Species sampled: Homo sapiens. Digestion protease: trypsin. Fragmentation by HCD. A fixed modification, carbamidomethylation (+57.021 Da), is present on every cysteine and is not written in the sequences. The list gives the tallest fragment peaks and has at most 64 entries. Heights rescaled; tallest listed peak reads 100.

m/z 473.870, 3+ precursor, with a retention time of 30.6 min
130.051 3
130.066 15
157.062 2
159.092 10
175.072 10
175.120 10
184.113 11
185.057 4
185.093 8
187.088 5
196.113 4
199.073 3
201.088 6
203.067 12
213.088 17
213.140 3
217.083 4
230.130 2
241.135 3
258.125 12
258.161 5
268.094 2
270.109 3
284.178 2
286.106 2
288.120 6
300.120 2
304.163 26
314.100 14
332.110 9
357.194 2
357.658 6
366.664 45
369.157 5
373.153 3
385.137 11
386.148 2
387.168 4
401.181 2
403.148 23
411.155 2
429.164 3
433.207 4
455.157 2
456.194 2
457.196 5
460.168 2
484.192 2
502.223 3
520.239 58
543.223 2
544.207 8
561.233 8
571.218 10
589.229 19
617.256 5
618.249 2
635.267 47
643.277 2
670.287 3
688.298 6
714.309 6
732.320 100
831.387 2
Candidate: DSEAWVPDSEER (prob. 90%)
Mods: none
Calculated monoisotopic mass: 1418.5950 Da
Taxon: Homo sapiens
Neutral mass: 1418.588 Da
Residues whose order the peaks leave open: D1-S2
Annotated peaks: 159.092 = imm. W; 175.072 = a2; 175.120 = y1; 185.057 = b2-H2O; 185.093 = int(PD-CO); 199.073 = int(SE-H2O); 201.088 = int(EA); 203.067 = b2; 213.088 = int(PD); 217.083 = int(SE); 230.130 = int(AW-CO); 258.125 = int(AW); 270.109 = int(SEA-H2O); 288.120 = int(SEA); 300.120 = int(PDS); 304.163 = y2; 314.100 = b3-H2O; 332.110 = b3; 357.194 = int(AWV); 357.658 = y6-H2O++; 366.664 = y6++; 369.157 = int(EAW-H2O); 385.137 = b4-H2O; 387.168 = int(EAW); 403.148 = b4; 429.164 = int(PDSE); 433.207 = y3; 502.223 = y4-H2O; 520.239 = y4; 561.233 = a5; 571.218 = b5-H2O; 589.229 = b5; 617.256 = y5-H2O; 635.267 = y5; 670.287 = b6-H2O; 688.298 = b6; 714.309 = y6-H2O; 732.320 = y6; 831.387 = y7